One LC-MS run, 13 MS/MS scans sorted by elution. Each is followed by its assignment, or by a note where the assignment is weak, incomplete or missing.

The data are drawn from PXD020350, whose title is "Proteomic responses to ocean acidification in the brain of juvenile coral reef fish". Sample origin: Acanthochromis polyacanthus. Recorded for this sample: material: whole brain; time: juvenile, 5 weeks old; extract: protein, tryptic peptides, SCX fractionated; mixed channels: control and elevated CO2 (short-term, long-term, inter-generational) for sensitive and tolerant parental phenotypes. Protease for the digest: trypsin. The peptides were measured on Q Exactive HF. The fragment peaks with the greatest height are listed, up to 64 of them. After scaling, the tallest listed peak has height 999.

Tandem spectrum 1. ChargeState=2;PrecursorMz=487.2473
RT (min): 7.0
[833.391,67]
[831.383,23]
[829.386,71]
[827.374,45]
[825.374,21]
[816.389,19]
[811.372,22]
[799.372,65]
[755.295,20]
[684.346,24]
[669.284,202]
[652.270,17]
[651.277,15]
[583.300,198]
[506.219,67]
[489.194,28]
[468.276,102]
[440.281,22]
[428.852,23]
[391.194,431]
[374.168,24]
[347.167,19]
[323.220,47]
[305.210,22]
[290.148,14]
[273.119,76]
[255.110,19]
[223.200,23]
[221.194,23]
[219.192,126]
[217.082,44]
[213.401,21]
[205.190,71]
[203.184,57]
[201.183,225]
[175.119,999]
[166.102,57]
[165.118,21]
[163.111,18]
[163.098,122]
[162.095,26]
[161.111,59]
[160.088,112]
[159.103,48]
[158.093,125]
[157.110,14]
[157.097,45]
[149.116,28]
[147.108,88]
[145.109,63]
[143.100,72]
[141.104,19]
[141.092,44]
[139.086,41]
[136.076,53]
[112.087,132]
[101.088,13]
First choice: no reliable match

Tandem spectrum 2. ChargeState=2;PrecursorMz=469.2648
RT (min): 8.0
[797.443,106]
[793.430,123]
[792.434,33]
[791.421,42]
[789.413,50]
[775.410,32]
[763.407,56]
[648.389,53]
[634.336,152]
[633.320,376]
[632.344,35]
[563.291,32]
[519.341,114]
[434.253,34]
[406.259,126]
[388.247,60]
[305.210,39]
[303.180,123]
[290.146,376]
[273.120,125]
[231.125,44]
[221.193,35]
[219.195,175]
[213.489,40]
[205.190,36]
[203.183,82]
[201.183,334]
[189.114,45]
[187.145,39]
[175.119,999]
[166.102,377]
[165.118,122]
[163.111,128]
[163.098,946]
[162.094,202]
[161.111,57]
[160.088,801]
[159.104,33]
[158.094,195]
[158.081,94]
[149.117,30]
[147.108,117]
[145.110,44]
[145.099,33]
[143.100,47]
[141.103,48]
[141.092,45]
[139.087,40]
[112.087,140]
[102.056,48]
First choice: not identified

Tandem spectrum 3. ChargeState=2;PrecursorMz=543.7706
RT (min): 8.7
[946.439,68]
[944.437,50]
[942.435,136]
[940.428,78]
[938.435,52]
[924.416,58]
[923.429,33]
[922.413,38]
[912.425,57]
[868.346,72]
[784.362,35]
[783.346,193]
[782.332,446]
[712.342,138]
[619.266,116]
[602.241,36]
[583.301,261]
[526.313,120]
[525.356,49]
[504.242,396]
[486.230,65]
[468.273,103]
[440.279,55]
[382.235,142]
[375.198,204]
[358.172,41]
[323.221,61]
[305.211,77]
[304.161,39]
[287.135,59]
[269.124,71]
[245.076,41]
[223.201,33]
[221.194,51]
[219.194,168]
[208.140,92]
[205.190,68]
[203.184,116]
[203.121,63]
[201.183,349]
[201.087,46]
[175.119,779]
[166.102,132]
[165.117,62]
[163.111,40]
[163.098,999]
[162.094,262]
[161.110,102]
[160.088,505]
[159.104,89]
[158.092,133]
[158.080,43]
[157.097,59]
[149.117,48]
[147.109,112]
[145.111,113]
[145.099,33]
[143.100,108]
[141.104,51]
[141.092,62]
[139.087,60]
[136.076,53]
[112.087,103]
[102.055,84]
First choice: not identified

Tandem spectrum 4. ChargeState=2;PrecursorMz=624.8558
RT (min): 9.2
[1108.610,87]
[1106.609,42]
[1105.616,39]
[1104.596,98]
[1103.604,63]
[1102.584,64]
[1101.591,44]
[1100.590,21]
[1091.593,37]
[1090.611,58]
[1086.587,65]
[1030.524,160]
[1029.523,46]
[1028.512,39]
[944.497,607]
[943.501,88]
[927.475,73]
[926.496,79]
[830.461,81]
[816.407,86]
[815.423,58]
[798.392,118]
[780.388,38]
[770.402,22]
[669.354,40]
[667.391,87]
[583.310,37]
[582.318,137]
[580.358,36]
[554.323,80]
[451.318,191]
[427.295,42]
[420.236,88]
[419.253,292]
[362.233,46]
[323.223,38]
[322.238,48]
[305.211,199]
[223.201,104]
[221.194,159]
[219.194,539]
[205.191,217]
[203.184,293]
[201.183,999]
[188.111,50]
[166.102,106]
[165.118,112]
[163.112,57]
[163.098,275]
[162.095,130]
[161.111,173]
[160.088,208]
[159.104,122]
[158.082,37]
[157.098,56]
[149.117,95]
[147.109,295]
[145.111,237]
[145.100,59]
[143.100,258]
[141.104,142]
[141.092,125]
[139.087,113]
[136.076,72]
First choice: none found

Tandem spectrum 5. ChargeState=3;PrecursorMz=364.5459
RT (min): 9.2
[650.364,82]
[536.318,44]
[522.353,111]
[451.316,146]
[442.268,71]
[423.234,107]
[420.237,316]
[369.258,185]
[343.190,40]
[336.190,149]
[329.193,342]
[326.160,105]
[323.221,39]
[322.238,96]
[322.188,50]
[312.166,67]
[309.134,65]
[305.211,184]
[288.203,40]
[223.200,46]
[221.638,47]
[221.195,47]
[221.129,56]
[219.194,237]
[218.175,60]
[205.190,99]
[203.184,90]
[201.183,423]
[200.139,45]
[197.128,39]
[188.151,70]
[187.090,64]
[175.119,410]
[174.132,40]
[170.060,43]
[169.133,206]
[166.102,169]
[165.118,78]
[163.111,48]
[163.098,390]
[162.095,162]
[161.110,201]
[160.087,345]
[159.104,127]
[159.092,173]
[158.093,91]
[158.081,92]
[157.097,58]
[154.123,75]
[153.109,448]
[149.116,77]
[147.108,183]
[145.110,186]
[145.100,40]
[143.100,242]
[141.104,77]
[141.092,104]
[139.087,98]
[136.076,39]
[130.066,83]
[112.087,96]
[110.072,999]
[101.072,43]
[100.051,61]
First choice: not identified

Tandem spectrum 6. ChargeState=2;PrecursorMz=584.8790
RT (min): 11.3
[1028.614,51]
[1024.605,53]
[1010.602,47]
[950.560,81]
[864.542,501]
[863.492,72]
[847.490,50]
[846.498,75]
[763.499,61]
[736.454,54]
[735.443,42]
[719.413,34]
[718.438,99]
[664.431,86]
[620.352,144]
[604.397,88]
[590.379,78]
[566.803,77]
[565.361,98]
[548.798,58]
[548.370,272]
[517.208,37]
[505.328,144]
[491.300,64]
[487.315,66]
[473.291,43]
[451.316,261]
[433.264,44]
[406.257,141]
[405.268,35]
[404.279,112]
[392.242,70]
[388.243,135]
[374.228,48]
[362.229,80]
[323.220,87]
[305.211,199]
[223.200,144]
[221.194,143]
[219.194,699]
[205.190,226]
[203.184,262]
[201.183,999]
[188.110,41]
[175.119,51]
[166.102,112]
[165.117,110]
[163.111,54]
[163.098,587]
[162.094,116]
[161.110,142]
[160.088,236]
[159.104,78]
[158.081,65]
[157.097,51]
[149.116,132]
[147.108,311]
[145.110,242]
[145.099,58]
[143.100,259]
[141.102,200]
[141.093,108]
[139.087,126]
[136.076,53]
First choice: no peptide assigned

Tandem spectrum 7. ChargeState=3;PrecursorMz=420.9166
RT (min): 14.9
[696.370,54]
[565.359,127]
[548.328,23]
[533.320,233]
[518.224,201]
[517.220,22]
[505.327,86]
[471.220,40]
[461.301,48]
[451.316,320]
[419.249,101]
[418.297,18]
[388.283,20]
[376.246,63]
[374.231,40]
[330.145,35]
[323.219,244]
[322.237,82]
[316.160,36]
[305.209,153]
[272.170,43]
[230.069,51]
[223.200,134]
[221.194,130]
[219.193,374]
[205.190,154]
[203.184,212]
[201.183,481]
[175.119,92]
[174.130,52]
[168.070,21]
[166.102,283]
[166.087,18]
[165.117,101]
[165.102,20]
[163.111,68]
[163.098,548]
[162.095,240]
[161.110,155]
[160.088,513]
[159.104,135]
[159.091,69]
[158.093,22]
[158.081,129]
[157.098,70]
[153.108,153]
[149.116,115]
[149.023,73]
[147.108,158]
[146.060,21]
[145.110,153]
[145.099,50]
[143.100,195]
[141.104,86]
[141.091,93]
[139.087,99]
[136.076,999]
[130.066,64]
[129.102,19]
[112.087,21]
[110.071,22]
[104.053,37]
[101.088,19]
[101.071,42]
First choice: no confident match

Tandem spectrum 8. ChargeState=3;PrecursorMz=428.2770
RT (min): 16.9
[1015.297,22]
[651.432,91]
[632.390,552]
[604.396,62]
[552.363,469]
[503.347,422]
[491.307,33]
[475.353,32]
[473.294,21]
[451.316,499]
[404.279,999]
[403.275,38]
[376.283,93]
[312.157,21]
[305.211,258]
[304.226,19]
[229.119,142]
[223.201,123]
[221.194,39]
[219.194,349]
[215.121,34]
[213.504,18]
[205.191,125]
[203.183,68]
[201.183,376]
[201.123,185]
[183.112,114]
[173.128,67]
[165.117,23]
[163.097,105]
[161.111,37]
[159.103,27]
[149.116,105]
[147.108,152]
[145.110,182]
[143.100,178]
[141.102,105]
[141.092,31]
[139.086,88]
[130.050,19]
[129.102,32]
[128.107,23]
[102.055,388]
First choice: no peptide assigned

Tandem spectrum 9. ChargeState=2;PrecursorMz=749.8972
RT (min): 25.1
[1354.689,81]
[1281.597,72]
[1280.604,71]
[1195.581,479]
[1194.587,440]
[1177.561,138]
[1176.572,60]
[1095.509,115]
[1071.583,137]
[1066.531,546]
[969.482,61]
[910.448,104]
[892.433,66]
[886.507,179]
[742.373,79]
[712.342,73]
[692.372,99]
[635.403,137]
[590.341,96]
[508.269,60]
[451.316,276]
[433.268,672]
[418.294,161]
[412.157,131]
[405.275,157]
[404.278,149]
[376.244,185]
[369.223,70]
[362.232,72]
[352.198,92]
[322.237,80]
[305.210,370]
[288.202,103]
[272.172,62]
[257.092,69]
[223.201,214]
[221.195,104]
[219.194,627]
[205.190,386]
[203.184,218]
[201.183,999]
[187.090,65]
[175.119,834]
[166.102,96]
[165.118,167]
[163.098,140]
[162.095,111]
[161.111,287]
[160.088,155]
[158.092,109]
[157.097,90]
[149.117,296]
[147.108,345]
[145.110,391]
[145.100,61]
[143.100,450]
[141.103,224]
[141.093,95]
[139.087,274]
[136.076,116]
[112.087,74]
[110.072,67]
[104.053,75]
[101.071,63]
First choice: (itraq8)-QPSGLFFQDR
Estimated probability: 0.60
Marked peaks: y1 175.119, b1 433.268, y9 1066.531, intact tag 305.210, a1 405.275, y1-17 158.092, imm. R-17 112.087, y5 712.342, imm. Q 101.071, y8 969.482

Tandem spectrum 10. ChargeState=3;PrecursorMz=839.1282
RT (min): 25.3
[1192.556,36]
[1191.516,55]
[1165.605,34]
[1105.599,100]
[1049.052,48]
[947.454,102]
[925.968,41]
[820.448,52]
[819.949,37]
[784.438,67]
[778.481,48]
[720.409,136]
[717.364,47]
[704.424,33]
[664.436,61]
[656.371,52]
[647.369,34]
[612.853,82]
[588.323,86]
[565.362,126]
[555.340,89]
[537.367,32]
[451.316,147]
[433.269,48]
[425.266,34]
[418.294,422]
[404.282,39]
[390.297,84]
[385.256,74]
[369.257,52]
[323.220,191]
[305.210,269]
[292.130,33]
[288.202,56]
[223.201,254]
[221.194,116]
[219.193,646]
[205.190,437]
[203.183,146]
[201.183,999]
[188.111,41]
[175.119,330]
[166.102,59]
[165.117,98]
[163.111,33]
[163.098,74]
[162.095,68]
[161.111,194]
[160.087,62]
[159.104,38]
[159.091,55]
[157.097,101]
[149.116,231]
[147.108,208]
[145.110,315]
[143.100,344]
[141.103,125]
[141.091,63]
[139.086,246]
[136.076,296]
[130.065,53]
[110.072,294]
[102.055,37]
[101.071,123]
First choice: unknown

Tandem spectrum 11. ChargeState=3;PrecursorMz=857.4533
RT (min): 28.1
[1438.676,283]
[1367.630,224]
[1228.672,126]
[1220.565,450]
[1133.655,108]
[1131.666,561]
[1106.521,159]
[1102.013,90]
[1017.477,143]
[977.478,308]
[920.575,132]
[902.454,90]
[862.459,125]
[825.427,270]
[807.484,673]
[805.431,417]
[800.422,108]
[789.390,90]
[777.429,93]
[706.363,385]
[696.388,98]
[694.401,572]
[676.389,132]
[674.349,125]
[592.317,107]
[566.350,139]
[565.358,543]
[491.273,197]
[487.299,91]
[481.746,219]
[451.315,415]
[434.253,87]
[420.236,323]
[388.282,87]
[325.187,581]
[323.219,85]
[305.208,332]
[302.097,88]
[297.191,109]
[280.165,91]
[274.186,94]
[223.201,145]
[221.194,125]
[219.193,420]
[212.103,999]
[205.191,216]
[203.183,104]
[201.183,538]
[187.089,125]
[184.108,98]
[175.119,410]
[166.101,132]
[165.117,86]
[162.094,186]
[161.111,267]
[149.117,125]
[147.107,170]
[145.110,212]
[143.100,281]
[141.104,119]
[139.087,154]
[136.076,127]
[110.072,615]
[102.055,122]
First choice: no peptide assigned
Some peaks fit a peptide that may have been co-isolated: (itraq8)-DATNVGDEGGFAPNILENK(itraq8) [z=3] - y1 451.315, b2 491.273, y2 565.358, y3 694.401, b4 706.363, b5 805.431, y4 807.484, b6 862.459, y5 920.575, b7 977.478, b8 1106.521, y7 1131.666, b10 1220.565, b11 1367.630, b12 1438.676

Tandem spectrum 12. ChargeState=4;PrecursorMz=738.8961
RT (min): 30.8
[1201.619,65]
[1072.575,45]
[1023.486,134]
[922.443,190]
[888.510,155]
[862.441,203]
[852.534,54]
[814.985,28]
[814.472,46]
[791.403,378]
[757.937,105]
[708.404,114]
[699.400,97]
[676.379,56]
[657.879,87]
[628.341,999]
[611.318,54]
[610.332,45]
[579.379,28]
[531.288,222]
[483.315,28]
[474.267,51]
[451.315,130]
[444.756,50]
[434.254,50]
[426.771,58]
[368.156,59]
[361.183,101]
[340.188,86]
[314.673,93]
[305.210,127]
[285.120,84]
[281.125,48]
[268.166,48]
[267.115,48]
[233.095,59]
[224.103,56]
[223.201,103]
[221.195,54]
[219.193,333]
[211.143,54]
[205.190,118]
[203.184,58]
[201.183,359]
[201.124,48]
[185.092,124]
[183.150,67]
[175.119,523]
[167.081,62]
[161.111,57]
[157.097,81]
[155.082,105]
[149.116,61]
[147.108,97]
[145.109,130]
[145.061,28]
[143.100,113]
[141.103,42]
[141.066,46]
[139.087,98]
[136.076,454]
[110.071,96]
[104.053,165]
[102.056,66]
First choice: not identified

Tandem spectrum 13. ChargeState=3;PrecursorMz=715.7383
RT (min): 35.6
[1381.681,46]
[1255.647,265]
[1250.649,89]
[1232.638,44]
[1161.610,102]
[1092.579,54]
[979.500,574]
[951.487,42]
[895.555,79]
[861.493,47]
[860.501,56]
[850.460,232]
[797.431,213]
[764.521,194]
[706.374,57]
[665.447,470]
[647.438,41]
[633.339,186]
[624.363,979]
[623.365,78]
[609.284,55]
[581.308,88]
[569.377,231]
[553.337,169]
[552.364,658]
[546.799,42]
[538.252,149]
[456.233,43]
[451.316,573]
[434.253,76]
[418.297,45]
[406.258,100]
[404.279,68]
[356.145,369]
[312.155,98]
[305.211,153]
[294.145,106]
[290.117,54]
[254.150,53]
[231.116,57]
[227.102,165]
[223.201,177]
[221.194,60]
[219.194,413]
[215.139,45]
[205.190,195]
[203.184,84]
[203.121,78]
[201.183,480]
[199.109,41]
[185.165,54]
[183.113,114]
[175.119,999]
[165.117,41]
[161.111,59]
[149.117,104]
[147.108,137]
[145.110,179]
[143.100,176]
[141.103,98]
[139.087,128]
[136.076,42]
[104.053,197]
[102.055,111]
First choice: not identified